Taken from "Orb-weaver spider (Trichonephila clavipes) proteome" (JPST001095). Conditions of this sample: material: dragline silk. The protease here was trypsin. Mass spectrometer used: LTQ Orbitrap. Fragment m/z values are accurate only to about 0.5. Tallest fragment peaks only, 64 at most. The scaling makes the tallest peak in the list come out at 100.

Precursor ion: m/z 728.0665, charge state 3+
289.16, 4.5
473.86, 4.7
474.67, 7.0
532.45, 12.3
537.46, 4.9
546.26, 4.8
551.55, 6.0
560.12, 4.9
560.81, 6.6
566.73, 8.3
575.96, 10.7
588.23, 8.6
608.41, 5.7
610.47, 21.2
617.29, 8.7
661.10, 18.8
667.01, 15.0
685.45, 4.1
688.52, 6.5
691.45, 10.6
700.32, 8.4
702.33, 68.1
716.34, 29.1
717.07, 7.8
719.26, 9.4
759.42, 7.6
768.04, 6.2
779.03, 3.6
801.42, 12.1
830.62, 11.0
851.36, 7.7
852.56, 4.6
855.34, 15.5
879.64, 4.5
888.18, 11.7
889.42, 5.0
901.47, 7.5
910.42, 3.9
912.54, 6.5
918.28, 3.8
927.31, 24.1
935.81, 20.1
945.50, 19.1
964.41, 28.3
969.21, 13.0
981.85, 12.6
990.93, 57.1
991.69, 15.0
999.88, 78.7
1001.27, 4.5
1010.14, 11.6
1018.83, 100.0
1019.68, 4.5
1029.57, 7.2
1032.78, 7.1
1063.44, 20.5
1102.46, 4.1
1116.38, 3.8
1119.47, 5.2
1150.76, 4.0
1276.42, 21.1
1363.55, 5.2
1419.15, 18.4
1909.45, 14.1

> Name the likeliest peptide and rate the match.
AIAGPTVQILVSSGSVNNNNVK
Conf.: 0.99
Could also be: none close

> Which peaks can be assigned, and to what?
532.45: b11²⁺; 560.12: y11²⁺; 566.73: b12-H2O²⁺; 575.96: b12²⁺; 588.23: y5; 610.47: b7 or b13-H2O²⁺; 685.45: y6-NH3; 691.45: b15²⁺; 702.33: y6; 801.42: y7; 851.36: b9; 855.34: b18²⁺; 888.18: y8; 927.31: y9-H2O or y18-NH3²⁺; 935.81: y18²⁺; 945.50: y9; 964.41: b10 or y19²⁺; 969.21: b20²⁺; 990.93: y20-H2O²⁺ or y20-NH3²⁺; 999.88: y20²⁺; 1018.83: b21²⁺; 1063.44: b11; 1102.46: y11-NH3; 1119.47: y11; 1150.76: b12

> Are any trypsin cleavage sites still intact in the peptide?
Zero missed sites.